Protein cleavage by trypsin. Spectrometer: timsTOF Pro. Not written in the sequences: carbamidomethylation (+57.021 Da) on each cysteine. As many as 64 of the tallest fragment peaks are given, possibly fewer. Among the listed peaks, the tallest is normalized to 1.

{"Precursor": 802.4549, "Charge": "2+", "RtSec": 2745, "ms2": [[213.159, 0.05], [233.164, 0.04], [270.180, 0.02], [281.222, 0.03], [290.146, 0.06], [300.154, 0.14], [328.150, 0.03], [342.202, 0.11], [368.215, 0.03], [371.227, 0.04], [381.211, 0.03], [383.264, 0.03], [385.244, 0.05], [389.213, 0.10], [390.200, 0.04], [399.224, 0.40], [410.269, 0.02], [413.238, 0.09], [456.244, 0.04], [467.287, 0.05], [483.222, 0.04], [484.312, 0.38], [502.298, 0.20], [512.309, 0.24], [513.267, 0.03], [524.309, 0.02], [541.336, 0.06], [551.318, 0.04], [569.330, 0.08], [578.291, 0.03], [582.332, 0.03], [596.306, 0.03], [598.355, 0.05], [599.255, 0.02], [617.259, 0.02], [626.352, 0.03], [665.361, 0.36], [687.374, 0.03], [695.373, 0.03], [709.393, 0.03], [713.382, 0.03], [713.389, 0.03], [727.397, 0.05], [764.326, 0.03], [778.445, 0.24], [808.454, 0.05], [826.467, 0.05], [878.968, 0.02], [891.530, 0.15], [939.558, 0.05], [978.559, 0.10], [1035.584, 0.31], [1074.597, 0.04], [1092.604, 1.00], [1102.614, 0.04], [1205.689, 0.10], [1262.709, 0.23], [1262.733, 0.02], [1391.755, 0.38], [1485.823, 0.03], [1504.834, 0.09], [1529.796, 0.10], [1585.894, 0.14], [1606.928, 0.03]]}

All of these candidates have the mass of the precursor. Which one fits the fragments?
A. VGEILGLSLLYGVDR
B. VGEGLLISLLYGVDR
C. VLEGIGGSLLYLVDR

It is C, VLEGIGGSLLYLVDR.

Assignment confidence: almost certain
Peak annotations: 213.16: b2, 290.15: y2, 300.15: int LEG, 342.20: b3, 371.23: a4, 381.21: b4-H2O, 389.21: y3, 399.22: b4, 413.24: int LEGI, 484.31: a5, 502.30: y4, 512.31: b5, 541.34: a6, 551.32: b6-H2O, 569.33: b6, 598.36: a7, 626.35: b7, 665.36: y5, 687.37: y13-H2O^2, 695.37: b8-H2O, 713.38: b8, 778.45: y6, 808.45: b9-H2O, 826.47: b9, 891.53: y7, 939.56: b10, 978.56: y8, 1035.58: y9, 1074.60: y10-H2O, 1092.60: y10, 1102.61: b11, 1205.69: y11, 1262.71: y12, 1391.76: y13, 1504.83: y14